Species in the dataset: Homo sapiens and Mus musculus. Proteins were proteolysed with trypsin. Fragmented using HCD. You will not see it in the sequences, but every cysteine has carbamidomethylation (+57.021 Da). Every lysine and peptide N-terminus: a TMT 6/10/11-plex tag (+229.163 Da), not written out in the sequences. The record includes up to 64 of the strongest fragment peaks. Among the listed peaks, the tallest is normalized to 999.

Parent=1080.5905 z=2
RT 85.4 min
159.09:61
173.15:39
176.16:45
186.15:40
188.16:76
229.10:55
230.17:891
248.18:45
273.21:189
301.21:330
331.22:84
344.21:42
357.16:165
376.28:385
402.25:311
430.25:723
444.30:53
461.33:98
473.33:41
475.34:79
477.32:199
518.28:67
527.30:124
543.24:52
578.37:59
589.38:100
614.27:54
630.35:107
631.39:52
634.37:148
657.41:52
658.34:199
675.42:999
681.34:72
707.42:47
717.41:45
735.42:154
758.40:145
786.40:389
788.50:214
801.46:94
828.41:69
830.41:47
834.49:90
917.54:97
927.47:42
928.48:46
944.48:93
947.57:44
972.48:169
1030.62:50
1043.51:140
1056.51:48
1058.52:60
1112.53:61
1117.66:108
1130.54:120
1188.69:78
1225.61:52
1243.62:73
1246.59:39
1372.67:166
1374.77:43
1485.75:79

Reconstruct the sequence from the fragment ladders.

Precursor: m/z 1080.5905; charge: 2+; neutral mass: 2159.166 Da.

For the y series, read from the C-terminus and start from water plus a proton (19.018):
y1 376.28: +357.26 = K(+229.16)
y2 477.32: +101.04 = T
y3 578.37: +101.05 = T
y4 675.42: +97.05 = P
y5 788.50: +113.08 = L/I
y6 917.54: +129.04 = E
y7 1030.62: +113.08 = L/I
y8 1117.66: +87.04 = S
y9 1188.69: +71.03 = A
y10 1374.77: +186.08 = W
From the final y ion to the whole peptide (MH+): 785.40 = residues left unassigned

Stepping through the b ions from the N-terminus, beginning from a proton (1.007):
b1 301.21: +300.20 = A with the terminal +229.16
b2 430.25: +129.04 = E
b3 527.30: +97.05 = P
b4 658.34: +131.04 = M
b5 786.40: +128.06 = Q
b6 972.48: +186.08 = W
b7 1043.51: +71.03 = A
b8 1130.54: +87.03 = S
b9 1243.62: +113.08 = L/I
b10 1372.67: +129.05 = E
b11 1485.75: +113.08 = L/I

The peptide matched here is AEPMQWASLELPTTK; its mass is calculated as 2159.170 Da. The ladders do not distinguish L from I.

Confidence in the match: almost certain, 99%
Explained peaks: y1 = 376.28 | y2 = 477.32 | y3 = 578.37 | y4 = 675.42 | y5 = 788.50 | y6 = 917.54 | y7 = 1030.62 | y8 = 1117.66 | y9 = 1188.69 | y10 = 1374.77 | b1 = 301.21 | b2 = 430.25 | b3 = 527.30 | b4 = 658.34 | b5 = 786.40 | b6 = 972.48 | b7 = 1043.51 | b8 = 1130.54 | b9 = 1243.62 | b10 = 1372.67 | b11 = 1485.75 | y4-H2O = 657.41 | b8-H2O = 1112.53 | b9-H2O = 1225.61 | a1 = 273.21 | a2 = 402.25 | a4 = 630.35 | a5 = 758.40 | a6 = 944.48 | int PM = 229.10 | int PMQ = 357.16 | int PMQW = 543.24 | int PMQWA = 614.27 | immonium W = 159.09 | intact tag = 230.17